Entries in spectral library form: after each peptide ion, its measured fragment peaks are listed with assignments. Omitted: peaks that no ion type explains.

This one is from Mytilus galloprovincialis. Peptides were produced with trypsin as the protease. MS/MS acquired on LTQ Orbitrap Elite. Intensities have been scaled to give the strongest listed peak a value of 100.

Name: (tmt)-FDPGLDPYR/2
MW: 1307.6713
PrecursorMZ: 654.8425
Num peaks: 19
112.087 4 immonium R-NH3
120.081 9 immonium F
136.075 10 immonium Y
158.092 12 y1-NH3
175.119 77 y1
230.170 63 tag ion
268.165 3 int(PGL)
270.108 5 int(DPG)
321.156 16 y2-NH3
349.244 10 a1
377.238 8 b1
383.192 12 int(DPGL)
417.225 4 y3-H2O
418.208 19 y3-NH3
435.235 100 y3
492.265 42 b2
645.339 32 y5-H2O
817.420 37 y7
874.449 17 b6
Estimated probability: 90%